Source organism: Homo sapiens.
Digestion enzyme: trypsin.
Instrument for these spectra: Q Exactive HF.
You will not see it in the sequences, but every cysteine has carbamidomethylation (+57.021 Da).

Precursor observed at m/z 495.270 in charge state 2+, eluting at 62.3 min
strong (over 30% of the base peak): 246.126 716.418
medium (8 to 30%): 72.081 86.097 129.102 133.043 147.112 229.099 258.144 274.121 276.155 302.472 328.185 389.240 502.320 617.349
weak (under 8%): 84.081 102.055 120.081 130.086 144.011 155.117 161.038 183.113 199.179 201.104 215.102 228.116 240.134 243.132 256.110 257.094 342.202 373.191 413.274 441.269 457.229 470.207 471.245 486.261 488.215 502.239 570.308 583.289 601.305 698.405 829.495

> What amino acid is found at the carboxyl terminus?
K (lysine).

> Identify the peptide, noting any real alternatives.
CLVN[Deamidated]LIEK
Match confidence: 99%

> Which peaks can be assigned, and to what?
- 246.126: a2
- 716.418: y6
- 274.121: b2
- 617.349: y5
- 86.097: immonium L/I
- 133.043: a1
- 276.155: y2
- 328.185: internal LVN[Deamidated]
- 258.144: y2-H2O
- 502.320: y4
- 147.112: y1
- 129.102: y1-H2O
- 72.081: immonium V
- 389.240: y3
- 130.086: y1-NH3
- 829.495: y7
- 84.081: immonium K-NH3
- 441.269: internal LVN[Deamidated]L
- 342.202: internal N[Deamidated]LI
- 488.215: b4
- 373.191: b3
- 583.289: b5-H2O
- 470.207: b4-H2O
- 102.055: immonium E
- 256.110: b2-H2O
- 601.305: b5
- 471.245: internal N[Deamidated]LIE
- 486.261: precursor-H2O²⁺
- 215.102: internal VN[Deamidated]
- 243.132: internal IE
- 698.405: y6-H2O

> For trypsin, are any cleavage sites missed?
None were missed.

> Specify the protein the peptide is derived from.
Complement factor B (CFB, P00751), residues 292 to 299.